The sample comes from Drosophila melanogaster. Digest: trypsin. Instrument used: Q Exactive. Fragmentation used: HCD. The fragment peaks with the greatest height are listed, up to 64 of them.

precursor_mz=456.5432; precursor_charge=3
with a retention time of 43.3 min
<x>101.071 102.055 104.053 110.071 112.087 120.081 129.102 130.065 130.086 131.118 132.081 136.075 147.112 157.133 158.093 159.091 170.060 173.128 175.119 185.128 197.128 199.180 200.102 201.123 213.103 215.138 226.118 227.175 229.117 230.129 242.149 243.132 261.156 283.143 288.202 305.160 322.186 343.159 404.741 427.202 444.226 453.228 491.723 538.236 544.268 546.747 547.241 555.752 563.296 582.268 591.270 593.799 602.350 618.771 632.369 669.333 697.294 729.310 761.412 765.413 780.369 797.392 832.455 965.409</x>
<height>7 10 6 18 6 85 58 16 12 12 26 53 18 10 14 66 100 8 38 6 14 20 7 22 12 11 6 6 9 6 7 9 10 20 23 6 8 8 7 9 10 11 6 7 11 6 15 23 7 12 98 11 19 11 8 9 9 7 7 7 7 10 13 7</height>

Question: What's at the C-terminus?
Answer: Residue: arginine (R).

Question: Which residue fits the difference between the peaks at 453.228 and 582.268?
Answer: The gap amounts to 129.040; the matching residue is glutamate (E) at residue mass 129.043.

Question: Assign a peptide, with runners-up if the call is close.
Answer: WAQERDEMFR, confident

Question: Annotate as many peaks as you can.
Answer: imm(Q) at 101.071; imm(E) at 102.055; imm(M) at 104.053; imm(R-NH3) at 112.087; imm(F) at 120.081; y(1)-NH3 at 158.093; imm(W) at 159.091; y(1) at 175.119; a(2) at 230.129; y(2)-NH3 at 305.160; y(2) at 322.186; y(6)^2 at 427.202; y(3) at 453.228; y(7)^2 at 491.723; y(8)-H2O^2 at 546.747; y(8)-NH3^2 at 547.241; y(8)^2 at 555.752; y(4) at 582.268; y(9)^2 at 591.270; y(5) at 697.294; y(7)-NH3 at 965.409